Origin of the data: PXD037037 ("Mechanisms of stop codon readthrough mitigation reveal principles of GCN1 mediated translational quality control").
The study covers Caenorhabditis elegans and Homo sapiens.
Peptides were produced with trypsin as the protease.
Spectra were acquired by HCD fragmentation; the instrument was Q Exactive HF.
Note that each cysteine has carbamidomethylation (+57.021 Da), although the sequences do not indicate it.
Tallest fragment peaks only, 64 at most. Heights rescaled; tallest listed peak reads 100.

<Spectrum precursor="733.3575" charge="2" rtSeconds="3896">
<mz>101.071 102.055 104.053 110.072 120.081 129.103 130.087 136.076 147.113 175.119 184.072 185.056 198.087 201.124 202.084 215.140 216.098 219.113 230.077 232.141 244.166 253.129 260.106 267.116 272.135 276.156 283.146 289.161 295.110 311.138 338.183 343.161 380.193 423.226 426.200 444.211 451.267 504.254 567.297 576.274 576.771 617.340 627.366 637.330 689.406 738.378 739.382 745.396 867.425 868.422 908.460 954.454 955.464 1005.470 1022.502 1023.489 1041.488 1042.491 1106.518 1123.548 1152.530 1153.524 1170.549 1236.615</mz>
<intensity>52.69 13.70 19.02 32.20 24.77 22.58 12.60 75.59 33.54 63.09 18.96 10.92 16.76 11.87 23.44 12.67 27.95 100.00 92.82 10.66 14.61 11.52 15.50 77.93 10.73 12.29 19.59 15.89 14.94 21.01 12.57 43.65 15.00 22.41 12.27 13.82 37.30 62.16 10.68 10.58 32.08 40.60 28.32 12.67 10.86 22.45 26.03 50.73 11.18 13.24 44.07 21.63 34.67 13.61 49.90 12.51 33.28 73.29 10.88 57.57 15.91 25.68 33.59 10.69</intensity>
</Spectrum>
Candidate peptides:
- NDLTNYQISQNR, probability 99%
Mods: none
Formula: C60H96N20O23
Calculated mass: 1464.6957 Da
Explained intensity: 40%
Backbone bonds with an ion: 9 of 11
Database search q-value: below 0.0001
Taxon: Caenorhabditis elegans
Observed mass: 1464.700 Da
Order not shown by the fragments: N1-D2, S9-Q10
Peak assignments: y(1) (175.119), y(2) (289.161), y(4) (504.254), y(5) (617.340), y(6) (745.396), y(7) (908.460), y(8) (1022.502), y(9) (1123.548), b(2) (230.077), b(3) (343.161), b(4) (444.211), y(2)-NH3 (272.135), y(8)-NH3 (1005.470), y(9)-NH3 (1106.518), b(4)-H2O (426.200), a(2) (202.084), immonium Q (101.071), immonium Y (136.076)
Apparently also in the isolation window: YMQSSETADIYR (2+), giving b(2) (295.110), y(2) (338.183), y(3) (451.267), y(5) (637.330), y(6) (738.378), y(7) (867.425), y(8) (954.454), y(9) (1041.488)